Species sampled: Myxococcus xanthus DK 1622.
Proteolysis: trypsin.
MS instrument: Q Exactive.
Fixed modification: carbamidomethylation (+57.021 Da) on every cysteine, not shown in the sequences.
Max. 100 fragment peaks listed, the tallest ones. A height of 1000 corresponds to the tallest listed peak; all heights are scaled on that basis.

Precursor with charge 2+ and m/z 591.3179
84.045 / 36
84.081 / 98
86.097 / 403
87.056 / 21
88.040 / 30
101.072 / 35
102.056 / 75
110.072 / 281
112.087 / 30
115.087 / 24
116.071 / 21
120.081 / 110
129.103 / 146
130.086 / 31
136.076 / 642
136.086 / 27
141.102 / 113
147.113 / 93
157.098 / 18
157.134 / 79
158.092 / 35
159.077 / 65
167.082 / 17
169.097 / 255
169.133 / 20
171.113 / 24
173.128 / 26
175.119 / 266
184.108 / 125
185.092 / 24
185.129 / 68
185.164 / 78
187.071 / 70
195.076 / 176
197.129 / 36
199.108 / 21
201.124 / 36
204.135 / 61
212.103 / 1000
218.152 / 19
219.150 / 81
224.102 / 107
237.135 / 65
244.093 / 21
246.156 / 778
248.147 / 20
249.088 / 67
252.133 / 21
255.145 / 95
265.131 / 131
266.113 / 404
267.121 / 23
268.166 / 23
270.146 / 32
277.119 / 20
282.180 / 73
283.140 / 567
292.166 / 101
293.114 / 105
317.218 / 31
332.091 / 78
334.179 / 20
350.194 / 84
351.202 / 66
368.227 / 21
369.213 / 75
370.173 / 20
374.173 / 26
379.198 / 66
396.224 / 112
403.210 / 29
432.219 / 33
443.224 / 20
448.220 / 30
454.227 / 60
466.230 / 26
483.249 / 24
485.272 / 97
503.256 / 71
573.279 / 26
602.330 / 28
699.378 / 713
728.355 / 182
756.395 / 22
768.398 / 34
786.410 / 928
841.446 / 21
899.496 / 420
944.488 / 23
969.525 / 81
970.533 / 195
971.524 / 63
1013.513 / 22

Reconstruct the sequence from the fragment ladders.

Given a precursor m/z of 591.3179 and a charge of 2+, the neutral mass equals 1180.621 Da.

y series (read from the C-terminus; start 19.018, water plus a proton):
y1 175.119: +156.101 = R
y2 246.156: +71.037 = A
y? 432.219: +186.063 = a gap, perhaps W, or A + D, or E + G
y? 503.256: +71.037 = A
y? 602.330: +99.074 = V
y? 699.378: +97.048 = P
y? 786.410: +87.032 = S
y? 899.496: +113.086 = L/I
y? 970.533: +71.037 = A
Gap between the last y ion and the whole peptide (MH+): 211.10 = a gap, perhaps N + P

b-ion series, N-terminus onward, starting at 1.007 (a proton):
b2 212.103: +211.096 = a gap, perhaps N + P
b3 283.140: +71.037 = A
b4 396.224: +113.084 = L/I

From these steps alone: [gap 211.096]ALSPVA[gap 186.063]AR. Each L may be isoleucine.

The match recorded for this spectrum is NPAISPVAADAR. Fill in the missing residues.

211.096 Da is NP, whose residues add up to 211.096.
186.063 Da is AD, whose residues add up to 186.064.
The whole peptide comes to 1180.620 Da, against 1180.621 measured.

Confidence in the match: 99%
Fragment matches: 86.097 [Imm-L/I] | 87.056 [a1+] | 88.040 [Imm-D] | 112.087 [Imm-R-NH3] | 141.102 [int PA-CO] | 157.098 [int SP-CO] | 157.134 [int AI-CO] | 158.092 [y1-NH3+] | 159.077 [int AD-CO] | 167.082 [int SP-H2O] | 169.097 [int PA] | 169.133 [int PV-CO] | 171.113 [int VA] | 173.128 [int IS-CO] | 175.119 [y1+] | 184.108 [a2+] | 185.092 [int SP] | 185.129 [int AI] | 187.071 [int AD] | 195.076 [b2-NH3+] | 197.129 [int PV] | 201.124 [int IS] | 212.103 [b2+] | 246.156 [y2+] | 255.145 [a3+] | 265.131 [b3-H2O+] | 266.113 [b3-NH3+] | 268.166 [int PVA] | 282.180 [int PAI] | 283.140 [b3+] | 350.194 [y7++] | 368.227 [a4+] | 369.213 [int PAIS] | 379.198 [b4-NH3+] | 396.224 [b4+] | 432.219 [y4+] | 454.227 [int PVAAD] | 466.230 [b5-NH3+] | 503.256 [y5+] | 602.330 [y6+] | 699.378 [y7+] | 768.398 [y8-H2O+] | 786.410 [y8+] | 899.496 [y9+] | 970.533 [y10+]